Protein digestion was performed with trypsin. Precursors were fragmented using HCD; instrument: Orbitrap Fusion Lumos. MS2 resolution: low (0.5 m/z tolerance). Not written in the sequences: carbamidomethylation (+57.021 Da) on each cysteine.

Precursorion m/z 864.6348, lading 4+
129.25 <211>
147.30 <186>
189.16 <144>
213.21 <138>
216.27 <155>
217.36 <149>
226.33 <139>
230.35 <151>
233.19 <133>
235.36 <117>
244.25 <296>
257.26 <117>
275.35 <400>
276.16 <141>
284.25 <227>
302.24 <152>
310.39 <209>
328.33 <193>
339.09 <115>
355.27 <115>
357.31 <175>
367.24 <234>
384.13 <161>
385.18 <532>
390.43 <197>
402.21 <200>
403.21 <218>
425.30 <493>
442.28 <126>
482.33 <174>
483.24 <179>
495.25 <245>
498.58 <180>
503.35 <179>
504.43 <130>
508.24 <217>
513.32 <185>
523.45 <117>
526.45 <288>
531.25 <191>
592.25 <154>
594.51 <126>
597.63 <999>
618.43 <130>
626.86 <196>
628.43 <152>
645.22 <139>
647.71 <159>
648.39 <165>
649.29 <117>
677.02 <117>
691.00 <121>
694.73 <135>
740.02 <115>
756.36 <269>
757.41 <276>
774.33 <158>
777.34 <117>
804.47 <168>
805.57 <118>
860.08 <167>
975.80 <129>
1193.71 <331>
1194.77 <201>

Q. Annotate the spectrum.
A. 129.25 is y(1)-H2O, 147.30 is y(1), 275.35 is y(2), 284.25 is b(3)-H2O, 302.24 is b(3), 385.18 is b(4)-H2O, 390.43 is y(3), 403.21 is b(4), 503.35 is y(4), 513.32 is b(5)-H2O, 531.25 is b(5), 597.63 is y(9) 2+, 618.43 is y(5), 628.43 is b(6)-NH3, 645.22 is b(6), 677.02 is b(13) 2+, 756.36 is b(7)-H2O, 757.41 is b(7)-NH3, 774.33 is b(7), 804.47 is y(6), 1193.71 is y(9), 1194.77 is y(9) M+1

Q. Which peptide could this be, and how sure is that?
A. EGDTQNEPSGEAHSLGQPPDDTPYEWDLDKK (99%)

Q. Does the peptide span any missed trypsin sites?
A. Uncut after K30; total 1.